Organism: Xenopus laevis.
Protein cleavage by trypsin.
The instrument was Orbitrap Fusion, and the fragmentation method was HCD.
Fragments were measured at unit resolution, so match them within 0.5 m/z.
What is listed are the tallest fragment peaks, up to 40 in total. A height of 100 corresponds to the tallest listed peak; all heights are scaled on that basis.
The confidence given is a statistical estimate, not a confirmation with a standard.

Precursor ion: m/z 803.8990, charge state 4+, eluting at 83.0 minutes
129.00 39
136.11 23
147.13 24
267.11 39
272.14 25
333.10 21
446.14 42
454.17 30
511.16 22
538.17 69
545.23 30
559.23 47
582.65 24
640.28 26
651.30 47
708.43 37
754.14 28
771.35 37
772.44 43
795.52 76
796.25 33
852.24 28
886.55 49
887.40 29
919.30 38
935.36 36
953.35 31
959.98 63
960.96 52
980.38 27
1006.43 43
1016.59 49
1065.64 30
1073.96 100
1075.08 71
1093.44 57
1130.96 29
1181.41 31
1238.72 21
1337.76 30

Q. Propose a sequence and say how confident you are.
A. HESAILGSGTIDLFDDAKESEIGHMPTTIK (firm)

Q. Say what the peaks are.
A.
mz,ion
129.00,y1-H2O
147.13,y1
267.11,b2
538.17,b5
559.23,y5
640.28,y17+++
651.30,b6
708.43,b7
754.14,y20+++
795.52,b8
796.25,b23+++
852.24,b9
886.55,y16++
953.35,b10
959.98,y17++
980.38,y9-NH3
1016.59,y18++
1073.96,y19++
1130.96,y20++
1181.41,b12 or y21++

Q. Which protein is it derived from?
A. Arginine/serine-rich coiled-coil 1 L homeolog (rsrc1.L, Q05AU3), residues 250 to 279; number of other genes with the same peptide: 1.

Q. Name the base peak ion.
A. Identity of m/z 1073.96: y19++ - the last 19 residues (DLFDDAKESEIGHMPTTIK), charge 2+.

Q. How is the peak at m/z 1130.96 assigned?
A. For m/z 1130.96, the assignment is y20++: the last 20 residues (IDLFDDAKESEIGHMPTTIK), charge 2+.